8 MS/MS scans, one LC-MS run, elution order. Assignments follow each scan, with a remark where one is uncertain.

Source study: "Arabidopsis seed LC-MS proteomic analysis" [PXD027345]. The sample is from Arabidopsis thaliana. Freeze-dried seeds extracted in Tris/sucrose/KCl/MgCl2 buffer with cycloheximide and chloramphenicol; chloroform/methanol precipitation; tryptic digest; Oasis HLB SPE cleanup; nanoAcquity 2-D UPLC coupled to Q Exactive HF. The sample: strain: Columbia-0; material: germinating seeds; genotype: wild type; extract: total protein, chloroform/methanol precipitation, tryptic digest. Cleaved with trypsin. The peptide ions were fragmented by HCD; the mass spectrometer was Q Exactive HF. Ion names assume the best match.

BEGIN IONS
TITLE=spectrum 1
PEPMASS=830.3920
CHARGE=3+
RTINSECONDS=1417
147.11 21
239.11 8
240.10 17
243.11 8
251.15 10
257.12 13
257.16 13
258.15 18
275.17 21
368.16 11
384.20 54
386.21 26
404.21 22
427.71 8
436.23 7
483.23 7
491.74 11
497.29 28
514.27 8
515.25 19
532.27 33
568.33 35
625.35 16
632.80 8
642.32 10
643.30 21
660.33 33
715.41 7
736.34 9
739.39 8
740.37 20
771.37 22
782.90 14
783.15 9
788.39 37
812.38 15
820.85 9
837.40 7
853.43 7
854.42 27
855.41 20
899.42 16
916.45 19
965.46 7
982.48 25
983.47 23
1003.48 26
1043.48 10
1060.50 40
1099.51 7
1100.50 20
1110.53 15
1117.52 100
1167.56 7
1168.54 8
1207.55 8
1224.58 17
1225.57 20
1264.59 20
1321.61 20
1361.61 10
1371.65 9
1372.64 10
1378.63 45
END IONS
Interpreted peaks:
147.11 y1
275.17 y2
404.21 y3
532.27 y4
660.33 y5
788.39 y6
916.45 y7
1003.48 y8
1060.50 y9
1117.52 y10
1264.59 y11
632.80 y11^2
1321.61 y12
1378.63 y13
384.20 b3
497.29 b4
568.33 b5
740.37 b7
854.42 b8
427.71 b8^2
982.48 b9
491.74 b9^2
1110.53 b10
1167.56 b11
1224.58 b12
1371.65 b13
257.16 y2-H2O
258.15 y2-NH3
386.21 y3-H2O
515.25 y4-NH3
642.32 y5-H2O
643.30 y5-NH3
771.37 y6-NH3
899.42 y7-NH3
1043.48 y9-NH3
1099.51 y10-H2O
1100.50 y10-NH3
1361.61 y13-NH3
837.40 b8-NH3
965.46 b9-NH3
483.23 b9-NH3^2
1207.55 b12-NH3
243.11 NQ internal
251.15 HL internal
257.12 QQ internal
Best candidate: VFHLAGN[Deamidated]NQQGGFGGSQQQQEQK via the M+1 peak (90%)
Mods: deamidation on N7 | Molecular formula: C105H158N34O37 | Theoretical neutral mass: 2487.1527 Da | Order not fixed by the main ion series: V1-H3, G6-N7

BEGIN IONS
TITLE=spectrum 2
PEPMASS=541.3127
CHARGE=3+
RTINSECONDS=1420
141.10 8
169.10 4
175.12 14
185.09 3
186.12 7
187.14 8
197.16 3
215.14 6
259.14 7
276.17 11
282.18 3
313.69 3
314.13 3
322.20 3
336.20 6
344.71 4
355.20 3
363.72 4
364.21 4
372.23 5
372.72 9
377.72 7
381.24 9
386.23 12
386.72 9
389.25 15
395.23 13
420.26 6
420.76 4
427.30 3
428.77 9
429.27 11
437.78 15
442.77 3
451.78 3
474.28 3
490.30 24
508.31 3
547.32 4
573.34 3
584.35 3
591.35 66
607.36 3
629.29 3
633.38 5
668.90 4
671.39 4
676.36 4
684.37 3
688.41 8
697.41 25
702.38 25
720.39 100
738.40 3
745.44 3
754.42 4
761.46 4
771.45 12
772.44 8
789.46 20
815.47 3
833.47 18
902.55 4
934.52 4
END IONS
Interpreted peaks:
175.12 y1
276.17 y2
389.25 y3
490.30 y4
591.35 y5
720.39 y6
833.47 y7
934.52 y8
186.12 b1
427.30 b3
688.41 b5
344.71 b5^2
789.46 b6
395.23 b6^2
902.55 b7
451.78 b7^2
259.14 y2-NH3
372.23 y3-NH3
573.34 y5-H2O
702.38 y6-H2O
815.47 y7-H2O
282.18 b2-NH3
141.10 b2-H2O^2
671.39 b5-NH3
336.20 b5-NH3^2
771.45 b6-H2O
386.23 b6-H2O^2
386.72 b6-NH3^2
442.77 b7-H2O^2
761.46 a6
187.14 TL-CO internal
215.14 TL internal
Best candidate: [Carbamidomethyl]-KIKFNTLETTLTR (75%); or something unlisted (25%)

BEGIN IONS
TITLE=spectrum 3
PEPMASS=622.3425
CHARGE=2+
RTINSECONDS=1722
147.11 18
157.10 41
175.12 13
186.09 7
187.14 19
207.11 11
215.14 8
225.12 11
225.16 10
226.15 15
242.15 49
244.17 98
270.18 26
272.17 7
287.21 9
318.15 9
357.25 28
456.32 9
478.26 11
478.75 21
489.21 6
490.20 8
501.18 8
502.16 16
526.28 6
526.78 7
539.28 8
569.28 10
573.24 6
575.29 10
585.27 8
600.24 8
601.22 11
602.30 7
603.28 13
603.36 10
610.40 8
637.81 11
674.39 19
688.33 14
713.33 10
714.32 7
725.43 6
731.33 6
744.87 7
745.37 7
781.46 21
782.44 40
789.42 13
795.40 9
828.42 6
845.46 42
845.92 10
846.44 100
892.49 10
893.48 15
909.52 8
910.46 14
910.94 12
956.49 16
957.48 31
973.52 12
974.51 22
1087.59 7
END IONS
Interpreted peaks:
147.11 y1
244.17 y2
357.25 y3
456.32 y4
603.36 y5
674.39 y6
789.42 y7
846.44 y8
974.51 y9
1087.59 y10
157.10 b2
270.18 b3
226.15 y2-H2O
610.40 y6-CH4SO
782.44 y8-CH4SO
957.48 y9-NH3
186.09 QG internal
242.15 LQ internal
318.15 AM[Oxidation]V internal
Best candidate: GVLQGN[Deamidated]AM[Oxidation]VLPK (99%)
Mods: deamidation on N6 and oxidation on M8 | Molecular formula: C54H94N14O17S | Theoretical neutral mass: 1242.6642 Da | Order not fixed by the main ion series: G1-V2

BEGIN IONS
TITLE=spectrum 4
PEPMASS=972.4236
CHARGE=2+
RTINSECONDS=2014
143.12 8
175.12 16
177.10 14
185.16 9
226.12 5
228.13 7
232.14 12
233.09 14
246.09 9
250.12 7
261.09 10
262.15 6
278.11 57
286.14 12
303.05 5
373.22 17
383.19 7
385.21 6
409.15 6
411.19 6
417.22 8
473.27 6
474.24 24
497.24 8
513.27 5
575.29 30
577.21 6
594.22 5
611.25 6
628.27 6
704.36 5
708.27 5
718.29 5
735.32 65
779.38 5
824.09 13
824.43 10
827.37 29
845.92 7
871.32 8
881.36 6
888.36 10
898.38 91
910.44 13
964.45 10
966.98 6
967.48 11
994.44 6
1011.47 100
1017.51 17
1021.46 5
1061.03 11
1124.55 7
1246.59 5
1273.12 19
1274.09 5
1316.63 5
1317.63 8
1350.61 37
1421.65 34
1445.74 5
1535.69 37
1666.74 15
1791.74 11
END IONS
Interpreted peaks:
175.12 y1
232.14 y2
417.22 y4
474.24 y5
575.29 y6
735.32 y7
898.38 y8
1011.47 y9
1124.55 y10
1350.61 y12
1421.65 y13
1535.69 y14
1666.74 y15
278.11 b2
409.15 b3
718.29 y7-NH3
881.36 y8-NH3
994.44 y9-NH3
497.24 y9-H2O^2
261.09 b2-NH3
577.21 b5-NH3
250.12 a2
246.09 NM internal
411.19 AN[Ammonia-loss]EI internal
Best candidate: YNMNAN[Ammonia-loss]EILYC[Carbamidomethyl]TGGQGR (70%); or something unlisted (30%)

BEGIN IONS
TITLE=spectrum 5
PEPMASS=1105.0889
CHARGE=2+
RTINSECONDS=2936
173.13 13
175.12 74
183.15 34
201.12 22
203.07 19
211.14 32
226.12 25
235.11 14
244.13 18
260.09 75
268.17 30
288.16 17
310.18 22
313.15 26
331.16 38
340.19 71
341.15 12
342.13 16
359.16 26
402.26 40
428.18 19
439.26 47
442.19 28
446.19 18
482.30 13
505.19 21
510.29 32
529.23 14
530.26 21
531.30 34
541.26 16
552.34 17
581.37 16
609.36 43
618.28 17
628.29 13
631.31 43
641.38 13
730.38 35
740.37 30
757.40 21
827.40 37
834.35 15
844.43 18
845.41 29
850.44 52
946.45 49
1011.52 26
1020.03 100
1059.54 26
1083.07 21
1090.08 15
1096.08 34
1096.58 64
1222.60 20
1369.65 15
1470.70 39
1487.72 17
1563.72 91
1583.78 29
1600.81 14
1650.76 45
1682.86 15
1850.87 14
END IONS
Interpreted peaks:
175.12 y1
402.26 y3
531.30 y4
757.40 y6
844.43 y7
1487.72 y13
1600.81 y14
850.44 y15^2
1020.03 y18^2
268.17 b3
510.29 b5
609.36 b6
740.37 y6-NH3
827.40 y7-NH3
1369.65 y12-NH3
1470.70 y13-NH3
1583.78 y14-NH3
1682.86 y15-NH3
1011.52 y18-NH3^2
482.30 a5
581.37 a6
1096.08 precursor-H2O^2
1096.58 precursor-NH3^2
340.19 PLE internal
439.26 PLEV internal
552.34 PLEVI internal
Best candidate: GLPLEVITN[Ammonia-loss]GFQISPEEARR (50%); or GLPLEVITNGFQ[Ammonia-loss]ISPEEARR (20%); or something unlisted (30%)
Same sequence; the site is what is uncertain.

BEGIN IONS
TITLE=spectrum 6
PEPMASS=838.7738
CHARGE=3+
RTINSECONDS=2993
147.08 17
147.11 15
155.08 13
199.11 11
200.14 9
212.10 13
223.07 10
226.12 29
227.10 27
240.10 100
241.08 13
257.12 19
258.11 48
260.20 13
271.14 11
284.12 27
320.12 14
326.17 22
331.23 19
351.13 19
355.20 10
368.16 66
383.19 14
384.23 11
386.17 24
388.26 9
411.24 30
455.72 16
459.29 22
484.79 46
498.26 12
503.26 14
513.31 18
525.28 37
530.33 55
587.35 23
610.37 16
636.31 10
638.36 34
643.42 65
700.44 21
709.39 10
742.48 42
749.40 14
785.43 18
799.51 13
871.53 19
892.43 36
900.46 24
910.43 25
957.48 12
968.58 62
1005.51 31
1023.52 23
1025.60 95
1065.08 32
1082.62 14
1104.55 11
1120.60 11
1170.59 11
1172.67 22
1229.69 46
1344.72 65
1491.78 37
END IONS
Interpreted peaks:
147.11 y1
260.20 y2
331.23 y3
459.29 y4
530.33 y5
643.42 y6
742.48 y7
871.53 y8
968.58 y9
484.79 y9^2
1025.60 y10
513.31 y10^2
1172.67 y11
1229.69 y12
1065.08 y19^2
258.11 b2
386.17 b3
1120.60 y20-NH3^2
240.10 b2-H2O
241.08 b2-NH3
368.16 b3-H2O
155.08 GP internal
199.11 PE-CO internal
226.12 QP internal
227.10 PE internal
257.12 QQ internal
271.14 AQA internal
284.12 GPE internal
326.17 PEV internal
383.19 GPEV internal
384.23 IAQA internal
Best candidate: EQQPQK[Carboxymethyl]NIFNGFGPEVIAQALK (65%); or something unlisted (35%)

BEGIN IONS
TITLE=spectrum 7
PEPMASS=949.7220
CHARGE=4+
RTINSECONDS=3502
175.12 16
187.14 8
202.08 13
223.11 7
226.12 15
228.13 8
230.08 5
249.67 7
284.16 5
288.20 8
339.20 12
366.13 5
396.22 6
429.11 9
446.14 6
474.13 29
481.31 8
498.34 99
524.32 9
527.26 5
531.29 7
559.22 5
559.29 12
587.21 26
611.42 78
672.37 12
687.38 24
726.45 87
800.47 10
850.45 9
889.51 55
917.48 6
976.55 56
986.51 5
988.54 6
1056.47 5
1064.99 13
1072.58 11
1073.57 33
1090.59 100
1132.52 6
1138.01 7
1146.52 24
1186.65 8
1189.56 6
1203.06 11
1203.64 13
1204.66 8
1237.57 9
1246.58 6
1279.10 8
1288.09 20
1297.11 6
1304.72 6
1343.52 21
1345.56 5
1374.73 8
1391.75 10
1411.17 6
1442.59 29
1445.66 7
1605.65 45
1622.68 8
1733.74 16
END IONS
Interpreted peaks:
175.12 y1
288.20 y2
498.34 y4
249.67 y4^2
611.42 y5
726.45 y6
889.51 y7
976.55 y8
1090.59 y9
1304.72 y11
1391.75 y12
474.13 b4
587.21 b5
1343.52 b12
1442.59 b13
1605.65 b14
1733.74 b15
1064.99 b19^2
1146.52 b20^2
1203.06 b21^2
1246.58 b22^2
1297.11 b23^2
481.31 y4-NH3
1072.58 y9-H2O
1073.57 y9-NH3
1186.65 y10-NH3
1374.73 y12-NH3
1056.47 b19-NH3^2
1138.01 b20-NH3^2
1237.57 b22-H2O^2
1288.09 b23-H2O^2
1445.66 b26-NH3^2
446.14 a4
559.22 a5
202.08 NS internal
226.12 PQ internal
228.13 NL internal
230.08 DN internal
339.20 PQL internal
366.13 SYD internal
396.22 PQLG internal
527.26 PSRAD internal
559.29 PQLGY internal
672.37 PQLGYI internal
Best candidate: C[Pyro-carbamidomethyl]TDNLDDPSRADVYKPQLGYISTLNSYDLPILR (70%); or something unlisted (30%)

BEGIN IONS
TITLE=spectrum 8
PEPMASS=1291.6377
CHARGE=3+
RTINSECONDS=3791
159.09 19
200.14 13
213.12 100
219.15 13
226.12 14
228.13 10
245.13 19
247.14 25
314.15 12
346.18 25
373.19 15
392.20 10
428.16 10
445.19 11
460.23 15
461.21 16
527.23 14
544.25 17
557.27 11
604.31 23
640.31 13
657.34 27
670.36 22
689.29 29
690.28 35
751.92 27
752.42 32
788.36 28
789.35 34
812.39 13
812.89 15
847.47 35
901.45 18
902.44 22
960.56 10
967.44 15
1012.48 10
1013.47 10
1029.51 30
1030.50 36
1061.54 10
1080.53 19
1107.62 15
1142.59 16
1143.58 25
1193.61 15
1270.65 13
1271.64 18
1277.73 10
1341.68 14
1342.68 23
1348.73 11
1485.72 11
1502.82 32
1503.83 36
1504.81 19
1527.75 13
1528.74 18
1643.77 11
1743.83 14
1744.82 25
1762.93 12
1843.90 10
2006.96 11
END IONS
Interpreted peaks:
346.18 y3
460.23 y4
689.29 y6
788.36 y7
901.45 y8
1029.51 y9
1142.59 y10
1270.65 y11
1341.68 y12
1527.75 y14
1743.83 y16
314.15 b3
445.19 b4
544.25 b5
657.34 b6
1012.48 y9-NH3
812.89 y15-H2O^2
1143.58 y21-NH3^2
428.16 b4-NH3
527.23 b5-NH3
640.31 b6-NH3
159.09 immonium W
1528.74 y14 isotope
Best candidate: QNAMVLPQW[Oxidation]NANANAILYVTDGEAQIQIVNDNGNR via the M+2 peak (60%); or QNAMVLP[Oxidation]QWNANANAILYVTDGEAQIQIVNDNGNR via the M+2 peak (30%)
Same sequence; the site is what is uncertain.